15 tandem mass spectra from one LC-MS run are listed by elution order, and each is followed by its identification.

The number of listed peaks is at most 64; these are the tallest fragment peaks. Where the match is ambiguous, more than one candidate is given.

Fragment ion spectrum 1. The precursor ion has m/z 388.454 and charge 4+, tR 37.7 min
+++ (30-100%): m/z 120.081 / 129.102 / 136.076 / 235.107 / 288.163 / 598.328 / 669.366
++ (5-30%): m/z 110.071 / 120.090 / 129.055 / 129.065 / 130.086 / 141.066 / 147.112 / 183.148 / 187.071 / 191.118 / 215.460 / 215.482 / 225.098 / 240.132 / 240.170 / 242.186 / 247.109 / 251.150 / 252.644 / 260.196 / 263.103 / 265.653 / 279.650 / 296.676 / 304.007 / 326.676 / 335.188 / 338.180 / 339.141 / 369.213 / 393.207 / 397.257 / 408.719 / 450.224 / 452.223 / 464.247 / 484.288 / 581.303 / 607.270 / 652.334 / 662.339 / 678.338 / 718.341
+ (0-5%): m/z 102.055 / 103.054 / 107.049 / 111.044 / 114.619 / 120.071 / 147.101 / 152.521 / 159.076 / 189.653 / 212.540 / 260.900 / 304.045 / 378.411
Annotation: y1 = 147.112 | y2 = 260.196 | y3 = 397.257 | y4 = 484.288 | y5 = 598.328 | y6 = 669.366 | y6^2 = 335.188 | y7^2 = 408.719 | b2^2 = 129.102 | y1-NH3 = 130.086 | y2-H2O = 242.186 | y5-NH3 = 581.303 | y6-NH3 = 652.334 | y6-NH3^2 = 326.676 | b2-NH3 = 240.170 | b3-NH3 = 369.213 | b6-NH3 = 718.341 | AD-CO internal = 159.076 | AD internal = 187.071 | SH internal = 225.098 | YA internal = 235.107 | HL internal = 251.150 | DF internal = 263.103 | SHL internal = 338.180 | NSH internal = 339.141 | NSHL internal = 452.223 | Imm-E = 102.055 | Imm-H = 110.071 | Imm-F = 120.081 | Imm-Y = 136.076
Interpretation: KKEYADFANSHLK
Assignment confidence: 99%

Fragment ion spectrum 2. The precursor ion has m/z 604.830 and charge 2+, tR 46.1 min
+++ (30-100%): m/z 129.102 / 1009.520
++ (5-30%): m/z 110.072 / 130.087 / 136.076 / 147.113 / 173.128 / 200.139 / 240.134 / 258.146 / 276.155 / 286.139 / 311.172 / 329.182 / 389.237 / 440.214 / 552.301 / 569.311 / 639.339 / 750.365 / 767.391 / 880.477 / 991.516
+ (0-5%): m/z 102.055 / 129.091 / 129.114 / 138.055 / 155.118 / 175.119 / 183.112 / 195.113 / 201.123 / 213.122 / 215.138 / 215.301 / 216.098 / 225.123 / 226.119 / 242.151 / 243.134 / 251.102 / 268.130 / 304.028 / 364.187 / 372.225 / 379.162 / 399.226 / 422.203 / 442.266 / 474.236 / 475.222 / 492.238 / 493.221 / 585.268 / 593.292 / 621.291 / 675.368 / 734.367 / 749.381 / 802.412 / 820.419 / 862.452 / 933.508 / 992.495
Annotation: y1 = 147.113 | y2 = 276.155 | y3 = 389.237 | y4 = 552.301 | y5 = 639.339 | y6 = 767.391 | y7 = 880.477 | y8 = 1009.520 | y9^2 = 569.311 | b2 = 200.139 | b3 = 329.182 | b4 = 442.266 | b7 = 820.419 | b8 = 933.508 | y1-H2O = 129.102 | y1-NH3 = 130.087 | y2-H2O = 258.146 | y6-H2O = 749.381 | y6-NH3 = 750.365 | y8-H2O = 991.516 | y8-NH3 = 992.495 | b2-NH3 = 183.112 | b3-H2O = 311.172 | b7-H2O = 802.412 | EL-CO internal = 215.138 | QS internal = 216.098 | EL-H2O internal = 225.123 | LQ internal = 242.151 | EL internal = 243.134 | SY internal = 251.102 | SYI internal = 364.187 | QSY internal = 379.162 | Imm-E = 102.055 | Imm-Y = 136.076
Interpretation: AKELQSYIEK
Assignment confidence: 99%

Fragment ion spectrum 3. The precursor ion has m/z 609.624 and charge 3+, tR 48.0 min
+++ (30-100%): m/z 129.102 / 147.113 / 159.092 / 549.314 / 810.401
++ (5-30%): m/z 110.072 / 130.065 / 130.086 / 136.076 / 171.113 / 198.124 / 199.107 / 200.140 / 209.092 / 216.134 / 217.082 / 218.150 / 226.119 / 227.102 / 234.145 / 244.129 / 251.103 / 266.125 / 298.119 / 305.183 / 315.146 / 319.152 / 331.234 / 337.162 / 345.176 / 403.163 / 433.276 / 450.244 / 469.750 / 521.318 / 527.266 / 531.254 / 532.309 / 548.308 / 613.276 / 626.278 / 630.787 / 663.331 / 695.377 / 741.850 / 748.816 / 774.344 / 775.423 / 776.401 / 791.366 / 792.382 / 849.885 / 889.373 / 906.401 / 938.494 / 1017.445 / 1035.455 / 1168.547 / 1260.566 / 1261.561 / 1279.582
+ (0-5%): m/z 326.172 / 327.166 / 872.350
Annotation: y1 = 147.113 | y2 = 218.150 | y3 = 331.234 | y5 = 532.309 | y6 = 695.377 | y7 = 810.401 | y8 = 938.494 | y8^2 = 469.750 | y9^2 = 527.266 | y10 = 1168.547 | y12^2 = 741.850 | y14^2 = 849.885 | b2 = 216.134 | b3 = 345.176 | b4 = 531.254 | b6 = 774.344 | b7 = 889.373 | b12^2 = 748.816 | y1-H2O = 129.102 | y1-NH3 = 130.086 | y2-H2O = 200.140 | y7-H2O = 792.382 | y11-NH3 = 1279.582 | b2-H2O = 198.124 | b2-NH3 = 199.107 | b3-H2O = 327.166 | b7-NH3 = 872.350 | SE internal = 217.082 | DK internal = 244.129 | YS internal = 251.103 | WQ internal = 315.146 | SEW internal = 403.163 | Imm-Y = 136.076 | Imm-W = 159.092
Interpretation: KSEWQDDKDYSNLAK
Assignment confidence: 99%

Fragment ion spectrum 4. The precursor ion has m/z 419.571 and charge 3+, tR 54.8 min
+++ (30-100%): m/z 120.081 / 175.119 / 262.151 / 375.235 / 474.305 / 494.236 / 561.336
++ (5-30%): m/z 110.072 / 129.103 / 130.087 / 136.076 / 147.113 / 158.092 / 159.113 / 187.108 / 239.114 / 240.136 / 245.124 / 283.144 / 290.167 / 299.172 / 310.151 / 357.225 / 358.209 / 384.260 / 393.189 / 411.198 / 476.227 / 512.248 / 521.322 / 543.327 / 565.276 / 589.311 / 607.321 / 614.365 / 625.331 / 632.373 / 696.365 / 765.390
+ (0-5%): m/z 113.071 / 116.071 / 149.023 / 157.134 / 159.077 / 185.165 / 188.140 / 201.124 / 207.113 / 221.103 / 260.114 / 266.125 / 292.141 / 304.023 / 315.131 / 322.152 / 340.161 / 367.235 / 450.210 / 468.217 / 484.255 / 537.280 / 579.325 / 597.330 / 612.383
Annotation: y1 = 175.119 | y2 = 262.151 | y3 = 375.235 | y4 = 474.305 | y5 = 561.336 | y6 = 632.373 | b3 = 310.151 | b4 = 411.198 | b5 = 512.248 | b6 = 625.331 | b7 = 696.365 | y1-NH3 = 158.092 | y2-NH3 = 245.124 | y3-H2O = 357.225 | y3-NH3 = 358.209 | y5-H2O = 543.327 | y6-H2O = 614.365 | b3-H2O = 292.141 | b4-H2O = 393.189 | b5-H2O = 494.236 | b6-H2O = 607.321 | b8-H2O = 765.390 | a5 = 484.255 | AS internal = 159.077 | SV-CO internal = 159.113 | SV internal = 187.108 | LS internal = 201.124 | TH-H2O internal = 221.103 | TH internal = 239.114 | THT-H2O internal = 322.152 | THT internal = 340.161 | Imm-H = 110.072
Interpretation: ATHTTIASVLSR
Assignment confidence: 99%

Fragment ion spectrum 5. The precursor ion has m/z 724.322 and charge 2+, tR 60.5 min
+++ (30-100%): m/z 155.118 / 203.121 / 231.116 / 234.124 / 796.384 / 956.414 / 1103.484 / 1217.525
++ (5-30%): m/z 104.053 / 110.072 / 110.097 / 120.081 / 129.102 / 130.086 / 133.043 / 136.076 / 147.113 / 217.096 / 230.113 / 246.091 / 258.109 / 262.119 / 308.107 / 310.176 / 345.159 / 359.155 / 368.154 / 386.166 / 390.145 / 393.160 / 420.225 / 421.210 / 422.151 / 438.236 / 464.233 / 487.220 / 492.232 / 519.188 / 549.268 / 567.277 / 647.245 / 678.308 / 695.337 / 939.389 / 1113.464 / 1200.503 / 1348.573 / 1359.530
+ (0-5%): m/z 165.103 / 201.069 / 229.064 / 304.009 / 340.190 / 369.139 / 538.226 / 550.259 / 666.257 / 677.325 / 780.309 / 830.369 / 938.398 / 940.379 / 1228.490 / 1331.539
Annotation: y1 = 147.113 | y2 = 310.176 | y3 = 438.236 | y4 = 567.277 | y5 = 695.337 | y6 = 796.384 | y7 = 956.414 | y8 = 1103.484 | y9 = 1217.525 | y10 = 1348.573 | b2 = 231.116 | b3 = 345.159 | b4 = 492.232 | y1-H2O = 129.102 | y1-NH3 = 130.086 | y3-H2O = 420.225 | y3-NH3 = 421.210 | y4-H2O = 549.268 | y5-H2O = 677.325 | y5-NH3 = 678.308 | y7-H2O = 938.398 | y7-NH3 = 939.389 | y9-NH3 = 1200.503 | y10-NH3 = 1331.539 | a2 = 203.121 | a4 = 464.233 | TQ internal = 230.113 | NF-CO internal = 234.124 | MN internal = 246.091 | QE internal = 258.109 | NF internal = 262.119 | FC(+57.02) internal = 308.107 | TQE internal = 359.155 | QEQ-H2O internal = 368.154 | QEQ internal = 386.166 | C(+57.02)TQ internal = 390.145 | MNF internal = 393.160 | NFC(+57.02) internal = 422.151 | C(+57.02)TQE internal = 519.188 | Imm-M = 104.053 | Imm-F = 120.081 | Imm-C(cam) = 133.043 | Imm-Y = 136.076
Interpretation: VMNFC(+57.02)TQEQYK
Assignment confidence: 99%

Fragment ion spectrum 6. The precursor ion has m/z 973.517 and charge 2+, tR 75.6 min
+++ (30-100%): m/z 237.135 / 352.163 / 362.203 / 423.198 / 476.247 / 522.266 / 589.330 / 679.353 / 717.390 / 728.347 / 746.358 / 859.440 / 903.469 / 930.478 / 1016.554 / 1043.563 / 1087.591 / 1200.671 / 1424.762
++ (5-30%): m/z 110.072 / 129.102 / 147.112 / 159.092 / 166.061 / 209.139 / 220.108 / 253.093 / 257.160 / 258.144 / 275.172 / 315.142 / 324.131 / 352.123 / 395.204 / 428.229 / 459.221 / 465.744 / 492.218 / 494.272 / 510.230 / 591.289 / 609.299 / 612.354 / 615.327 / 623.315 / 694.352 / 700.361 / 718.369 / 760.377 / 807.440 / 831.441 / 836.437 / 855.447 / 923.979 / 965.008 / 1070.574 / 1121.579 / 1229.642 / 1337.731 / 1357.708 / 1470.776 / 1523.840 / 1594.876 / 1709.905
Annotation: y1 = 147.112 | y2 = 275.172 | y3 = 362.203 | y4 = 476.247 | y5 = 589.330 | y6 = 717.390 | y7 = 903.469 | y8 = 1016.554 | y9 = 1087.591 | y10 = 1200.671 | y11 = 1337.731 | y12 = 1424.762 | y13 = 1523.840 | y14 = 1594.876 | y15 = 1709.905 | y15^2 = 855.447 | y16^2 = 923.979 | b2 = 237.135 | b3 = 352.163 | b4 = 423.198 | b5 = 522.266 | b6 = 609.299 | b7 = 746.358 | b8 = 859.440 | b9 = 930.478 | b9^2 = 465.744 | b10 = 1043.563 | b11 = 1229.642 | b11^2 = 615.327 | b12 = 1357.708 | b12^2 = 679.353 | b13 = 1470.776 | b15^2 = 836.437 | y1-H2O = 129.102 | y2-H2O = 257.160 | y2-NH3 = 258.144 | y4-NH3 = 459.221 | y6-NH3 = 700.361 | y9-NH3 = 1070.574 | b6-H2O = 591.289 | b7-H2O = 728.347 | a2 = 209.139 | a4 = 395.204 | a5 = 494.272 | a8 = 831.441 | precursor-NH3^2 = 965.008 | HD internal = 253.093 | HDA internal = 324.131 | LWQ internal = 428.229 | Imm-H = 110.072 | Imm-W = 159.092
Interpretation: VHDAVSHIALWQINSQK
Assignment confidence: 99%

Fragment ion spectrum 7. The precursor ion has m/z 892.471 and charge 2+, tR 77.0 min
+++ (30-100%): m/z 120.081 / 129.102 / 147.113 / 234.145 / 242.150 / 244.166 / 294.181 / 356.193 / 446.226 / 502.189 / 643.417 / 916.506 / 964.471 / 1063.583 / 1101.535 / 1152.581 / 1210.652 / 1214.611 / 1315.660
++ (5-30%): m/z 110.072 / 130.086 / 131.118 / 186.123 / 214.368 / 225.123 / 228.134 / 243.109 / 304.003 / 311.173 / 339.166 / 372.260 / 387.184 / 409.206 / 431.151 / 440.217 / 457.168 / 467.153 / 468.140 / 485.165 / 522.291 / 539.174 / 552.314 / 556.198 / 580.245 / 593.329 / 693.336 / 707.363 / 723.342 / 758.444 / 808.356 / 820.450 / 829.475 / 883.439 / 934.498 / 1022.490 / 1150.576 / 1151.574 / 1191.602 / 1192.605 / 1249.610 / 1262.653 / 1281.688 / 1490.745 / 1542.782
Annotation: y1 = 147.113 | y2 = 294.181 | y3 = 409.206 | y4 = 522.291 | y5 = 593.329 | y8 = 964.471 | y9 = 1101.535 | y10 = 1214.611 | y11 = 1315.660 | y13 = 1542.782 | b2 = 242.150 | b3 = 356.193 | b8 = 934.498 | b10 = 1191.602 | b11 = 1262.653 | b13 = 1490.745 | y1-H2O = 129.102 | y1-NH3 = 130.086 | b2-NH3 = 225.123 | b3-NH3 = 339.166 | b5-H2O = 552.314 | b8-H2O = 916.506 | NL internal = 228.134 | QN internal = 243.109 | Imm-H = 110.072 | Imm-F = 120.081 | b10 M+1 = 1192.605
Interpretation: IQNLTLHNQEALDFK
Assignment confidence: 99%

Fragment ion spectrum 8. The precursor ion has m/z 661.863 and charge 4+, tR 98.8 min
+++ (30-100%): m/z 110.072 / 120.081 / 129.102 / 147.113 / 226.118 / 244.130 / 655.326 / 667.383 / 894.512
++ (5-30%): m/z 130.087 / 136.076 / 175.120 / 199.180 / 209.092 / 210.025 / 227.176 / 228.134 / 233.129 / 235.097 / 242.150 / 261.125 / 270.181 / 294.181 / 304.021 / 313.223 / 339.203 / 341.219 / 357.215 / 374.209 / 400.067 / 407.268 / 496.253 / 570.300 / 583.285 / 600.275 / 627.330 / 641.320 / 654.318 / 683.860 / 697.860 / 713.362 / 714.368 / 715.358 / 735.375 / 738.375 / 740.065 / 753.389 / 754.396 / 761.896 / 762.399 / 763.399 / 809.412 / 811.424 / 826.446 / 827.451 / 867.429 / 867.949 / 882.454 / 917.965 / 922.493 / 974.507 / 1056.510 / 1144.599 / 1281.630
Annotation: y1 = 147.113 | y2 = 294.181 | y3 = 407.268 | y5 = 667.383 | y8 = 894.512 | y13^2 = 763.399 | y15^2 = 867.429 | y16^2 = 917.965 | y17^2 = 974.507 | y21^2 = 1144.599 | b2 = 244.130 | b3 = 357.215 | y1-H2O = 129.102 | y1-NH3 = 130.087 | y13-H2O^2 = 754.396 | b2-H2O = 226.118 | b3-H2O = 339.203 | II-CO internal = 199.180 | II internal = 227.176 | AGV internal = 228.134 | PY-CO internal = 233.129 | IAG internal = 242.150 | PY internal = 261.125 | GVI internal = 270.181 | KIA internal = 313.223 | IAGV internal = 341.219 | PYL internal = 374.209 | Imm-H = 110.072 | Imm-F = 120.081 | Imm-Y = 136.076
Interpretation: DKIAGVIITHAHEDHIGAVPYLFK
Assignment confidence: 90%

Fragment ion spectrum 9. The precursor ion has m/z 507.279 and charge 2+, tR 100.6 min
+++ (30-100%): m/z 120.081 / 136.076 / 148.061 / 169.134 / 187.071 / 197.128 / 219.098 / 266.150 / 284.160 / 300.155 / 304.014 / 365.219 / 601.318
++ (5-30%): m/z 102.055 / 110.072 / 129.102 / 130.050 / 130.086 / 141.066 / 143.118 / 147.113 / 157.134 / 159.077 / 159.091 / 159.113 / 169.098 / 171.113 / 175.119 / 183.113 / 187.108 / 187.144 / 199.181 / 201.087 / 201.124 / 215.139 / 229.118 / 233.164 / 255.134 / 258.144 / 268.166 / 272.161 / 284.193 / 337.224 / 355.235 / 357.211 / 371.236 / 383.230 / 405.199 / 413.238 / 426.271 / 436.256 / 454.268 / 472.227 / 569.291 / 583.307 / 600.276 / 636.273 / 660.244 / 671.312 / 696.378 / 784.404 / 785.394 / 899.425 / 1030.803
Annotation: y1 = 148.061 | y2 = 219.098 | y4 = 405.199 | y6 = 601.318 | b2 = 187.071 | b3 = 300.155 | b4 = 413.238 | y1-H2O = 130.050 | y2-H2O = 201.087 | y6-H2O = 583.307 | a2 = 159.077 | a3 = 272.161 | SVA internal = 258.144 | PVS-H2O internal = 266.150 | PVS internal = 284.160 | VSVA internal = 357.211 | PVSV internal = 383.230 | PVSVA internal = 454.268 | Imm-E = 102.055
Interpretation: GEIIPVSVAE
Assignment confidence: 99%

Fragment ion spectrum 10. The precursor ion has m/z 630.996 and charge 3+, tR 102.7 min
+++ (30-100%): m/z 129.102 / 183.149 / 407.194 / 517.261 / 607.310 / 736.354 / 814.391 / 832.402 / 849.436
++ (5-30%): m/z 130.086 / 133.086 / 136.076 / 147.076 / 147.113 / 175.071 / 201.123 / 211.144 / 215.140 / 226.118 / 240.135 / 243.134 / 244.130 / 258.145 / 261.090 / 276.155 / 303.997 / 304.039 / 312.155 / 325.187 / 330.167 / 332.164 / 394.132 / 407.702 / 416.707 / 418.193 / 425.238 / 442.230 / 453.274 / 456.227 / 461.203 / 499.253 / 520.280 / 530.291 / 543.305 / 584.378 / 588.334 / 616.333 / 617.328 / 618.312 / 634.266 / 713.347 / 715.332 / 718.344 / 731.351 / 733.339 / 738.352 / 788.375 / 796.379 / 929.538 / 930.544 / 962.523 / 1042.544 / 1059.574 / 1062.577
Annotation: y1 = 147.113 | y2 = 276.155 | y3 = 407.194 | y4 = 520.280 | y5 = 607.310 | y6 = 736.354 | y7 = 849.436 | y8 = 962.523 | y9 = 1059.574 | y9^2 = 530.291 | b2 = 175.071 | b4 = 418.193 | b5 = 517.261 | b6 = 616.333 | b7 = 731.351 | b8 = 832.402 | b8^2 = 416.707 | b10 = 1042.544 | y1-H2O = 129.102 | y1-NH3 = 130.086 | y2-H2O = 258.145 | y6-H2O = 718.344 | b5-H2O = 499.253 | b7-H2O = 713.347 | b8-H2O = 814.391 | b8-H2O^2 = 407.702 | b9-H2O^2 = 456.227 | a2 = 147.076 | a6 = 588.334 | PI-CO internal = 183.149 | SI internal = 201.123 | PI internal = 211.144 | IE-CO internal = 215.140 | IE internal = 243.134 | DK internal = 244.130 | ME internal = 261.090 | IES-H2O internal = 312.155 | IES internal = 330.167 | SIM internal = 332.164 | PIIE internal = 453.274 | ESIM internal = 461.203
Interpretation: SSDKVVDTPIIESIMEK
Assignment confidence: 99%

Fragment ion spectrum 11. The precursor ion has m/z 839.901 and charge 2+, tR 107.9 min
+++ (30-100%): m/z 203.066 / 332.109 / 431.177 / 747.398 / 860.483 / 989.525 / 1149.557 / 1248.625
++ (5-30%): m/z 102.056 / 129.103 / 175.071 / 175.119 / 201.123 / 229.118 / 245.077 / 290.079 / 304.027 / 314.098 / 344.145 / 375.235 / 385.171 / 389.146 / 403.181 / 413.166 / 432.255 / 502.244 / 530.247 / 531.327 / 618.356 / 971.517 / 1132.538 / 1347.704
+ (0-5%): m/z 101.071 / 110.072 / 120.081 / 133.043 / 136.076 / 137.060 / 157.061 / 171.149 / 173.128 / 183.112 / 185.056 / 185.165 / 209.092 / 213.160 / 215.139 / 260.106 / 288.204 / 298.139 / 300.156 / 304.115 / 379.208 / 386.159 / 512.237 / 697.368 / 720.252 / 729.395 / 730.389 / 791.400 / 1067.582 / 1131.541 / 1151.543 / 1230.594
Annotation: y1 = 175.119 | y2 = 288.204 | y3 = 375.235 | y4 = 432.255 | y5 = 531.327 | y6 = 618.356 | y7 = 747.398 | y8 = 860.483 | y9 = 989.525 | y10 = 1149.557 | y11 = 1248.625 | y12 = 1347.704 | b2 = 203.066 | b3 = 332.109 | b4 = 431.177 | b5 = 530.247 | y7-H2O = 729.395 | y9-H2O = 971.517 | y10-H2O = 1131.541 | y10-NH3 = 1132.538 | b2-H2O = 185.056 | b3-H2O = 314.098 | b4-H2O = 413.166 | b5-H2O = 512.237 | a2 = 175.071 | a3 = 304.115 | a4 = 403.181 | SL-CO internal = 173.128 | SL-H2O internal = 183.112 | SL internal = 201.123 | EV internal = 229.118 | DE internal = 245.077 | VC(+57.02) internal = 260.106 | C(+57.02)E internal = 290.079 | DEV internal = 344.145 | VC(+57.02)E internal = 389.146 | Imm-E = 102.056 | Imm-C(cam) = 133.043
Interpretation: SDEVVC(+57.02)EIESVGSLR
Assignment confidence: 99%

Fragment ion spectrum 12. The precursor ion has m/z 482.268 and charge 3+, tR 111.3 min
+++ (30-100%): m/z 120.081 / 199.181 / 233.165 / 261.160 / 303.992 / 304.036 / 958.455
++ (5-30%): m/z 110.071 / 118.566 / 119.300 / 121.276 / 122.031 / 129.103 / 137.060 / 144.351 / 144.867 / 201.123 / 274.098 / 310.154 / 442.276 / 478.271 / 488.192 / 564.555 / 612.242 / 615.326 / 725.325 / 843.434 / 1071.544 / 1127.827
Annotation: y4 = 478.271 | y5 = 615.326 | y7 = 843.434 | y8 = 958.455 | y9 = 1071.544 | b2 = 261.160 | y1-H2O = 129.103 | a2 = 233.165 | LS internal = 201.123 | Imm-H = 110.071 | Imm-F = 120.081
Interpretation: IFIIDEVHMLSK
Assignment confidence: 99%

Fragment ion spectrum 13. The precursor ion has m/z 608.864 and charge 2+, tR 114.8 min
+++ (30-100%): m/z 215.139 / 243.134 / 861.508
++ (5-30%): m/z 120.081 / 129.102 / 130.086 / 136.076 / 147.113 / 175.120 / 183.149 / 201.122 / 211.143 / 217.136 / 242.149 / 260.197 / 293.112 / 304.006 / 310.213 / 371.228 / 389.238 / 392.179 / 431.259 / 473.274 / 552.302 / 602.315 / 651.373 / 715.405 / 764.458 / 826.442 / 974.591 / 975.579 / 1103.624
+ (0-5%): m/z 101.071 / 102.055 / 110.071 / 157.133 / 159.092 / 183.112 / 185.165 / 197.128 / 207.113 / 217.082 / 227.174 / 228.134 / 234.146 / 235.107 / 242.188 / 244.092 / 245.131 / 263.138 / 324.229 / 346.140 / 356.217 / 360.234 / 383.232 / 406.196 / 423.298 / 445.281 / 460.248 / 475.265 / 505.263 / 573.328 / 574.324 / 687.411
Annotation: y1 = 147.113 | y2 = 260.197 | y3 = 389.238 | y4 = 552.302 | y5 = 651.373 | y6 = 764.458 | y7 = 861.508 | y7^2 = 431.259 | y8 = 974.591 | y9 = 1103.624 | b2 = 243.134 | b3 = 356.217 | y1-H2O = 129.102 | y1-NH3 = 130.086 | y2-H2O = 242.188 | y3-H2O = 371.228 | a2 = 215.139 | LP-CO internal = 183.149 | LP internal = 211.143 | VY internal = 263.138 | YE internal = 293.112 | PIV internal = 310.213 | LPI internal = 324.229 | VYE internal = 392.179 | YEL internal = 406.196 | LPIV internal = 423.298 | PIVY internal = 473.274 | IVYE internal = 505.263 | PIVYE internal = 602.315 | PIVYEL internal = 715.405 | Imm-E = 102.055 | Imm-Y = 136.076
Interpretation: IELPIVYELK
Assignment confidence: 99%

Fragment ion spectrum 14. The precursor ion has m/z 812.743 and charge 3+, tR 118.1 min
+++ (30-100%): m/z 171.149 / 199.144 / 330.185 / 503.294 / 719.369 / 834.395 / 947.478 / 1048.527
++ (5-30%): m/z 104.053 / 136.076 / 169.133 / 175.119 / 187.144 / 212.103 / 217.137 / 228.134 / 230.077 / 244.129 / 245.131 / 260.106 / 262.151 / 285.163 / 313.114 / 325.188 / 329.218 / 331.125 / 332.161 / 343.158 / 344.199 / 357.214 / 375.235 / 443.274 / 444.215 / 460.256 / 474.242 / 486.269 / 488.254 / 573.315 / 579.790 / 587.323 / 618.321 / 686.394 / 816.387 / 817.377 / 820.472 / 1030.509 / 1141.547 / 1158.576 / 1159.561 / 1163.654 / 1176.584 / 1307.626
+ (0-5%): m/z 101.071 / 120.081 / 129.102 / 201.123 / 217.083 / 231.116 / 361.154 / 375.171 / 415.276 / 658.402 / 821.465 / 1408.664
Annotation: y1 = 175.119 | y2 = 262.151 | y3 = 375.235 | y4 = 503.294 | y5 = 618.321 | y6 = 719.369 | y7 = 834.395 | y8 = 947.478 | y8^2 = 474.242 | y9 = 1048.527 | y10 = 1176.584 | y11 = 1307.626 | y12 = 1408.664 | b2 = 199.144 | b3 = 330.185 | b6 = 587.323 | b7 = 686.394 | y4-NH3 = 486.269 | y7-H2O = 816.387 | y9-H2O = 1030.509 | y10-H2O = 1158.576 | y10-NH3 = 1159.561 | y10-H2O^2 = 579.790 | a2 = 171.149 | IS internal = 201.123 | DT internal = 217.083 | MI-CO internal = 217.137 | IN internal = 228.134 | ND internal = 230.077 | VM internal = 231.116 | SGV internal = 244.129 | MI internal = 245.131 | MQ internal = 260.106 | NDT-H2O internal = 313.114 | NDT internal = 331.125 | MIS internal = 332.161 | VMI internal = 344.199 | ISGV internal = 357.214 | TMQ internal = 361.154 | Imm-Q = 101.071 | Imm-M = 104.053
Interpretation: VVMISGVINDTMQTIDTDQLSR
Assignment confidence: 99%

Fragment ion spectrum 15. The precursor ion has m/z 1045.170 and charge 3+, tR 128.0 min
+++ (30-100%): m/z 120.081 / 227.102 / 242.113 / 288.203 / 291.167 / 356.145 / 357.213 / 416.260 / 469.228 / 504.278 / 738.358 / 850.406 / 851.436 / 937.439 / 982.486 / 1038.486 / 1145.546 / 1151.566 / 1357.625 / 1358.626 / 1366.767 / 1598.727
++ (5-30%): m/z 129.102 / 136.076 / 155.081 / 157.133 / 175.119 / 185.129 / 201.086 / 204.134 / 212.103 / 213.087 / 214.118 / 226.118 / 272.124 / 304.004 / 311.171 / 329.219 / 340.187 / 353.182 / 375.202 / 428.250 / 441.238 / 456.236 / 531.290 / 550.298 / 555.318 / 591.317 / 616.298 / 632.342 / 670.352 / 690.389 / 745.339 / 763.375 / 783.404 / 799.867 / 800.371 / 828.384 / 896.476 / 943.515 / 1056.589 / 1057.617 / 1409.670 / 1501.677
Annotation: y1 = 175.119 | y2 = 288.203 | y4 = 550.298 | y6 = 738.358 | y7 = 851.436 | y8 = 982.486 | y9 = 1145.546 | y11 = 1357.625 | y13 = 1501.677 | y14 = 1598.727 | y14^2 = 799.867 | b4 = 357.213 | b7 = 690.389 | b3-H2O = 226.118 | a4 = 329.219 | PGS internal = 242.113 | PEE internal = 356.145 | PEEI internal = 469.228 | PEEIF internal = 616.298 | PEEIFE internal = 745.339 | Imm-F = 120.081 | Imm-Y = 136.076 | y14^2 M+1 = 800.371 | y11 M+1 = 1358.626
Interpretation: VSGIVAYPEEIFETPGSPDYMLGMFDLR
Assignment confidence: 90%

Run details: Origin (species): Helicobacter cinaedi CCUG 18818 = ATCC BAA-847. Proteome of Helicobacter cinaedi strain BAA-847 was profiled under standard culture conditions and after 24 h infection of M1-type macrophages derived from donor blood, to find proteins linked to pathogenicity and foam cell formation. The sample: strain: ATCC BAA-847. Protein cleavage by trypsin. Recorded on Q Exactive HF.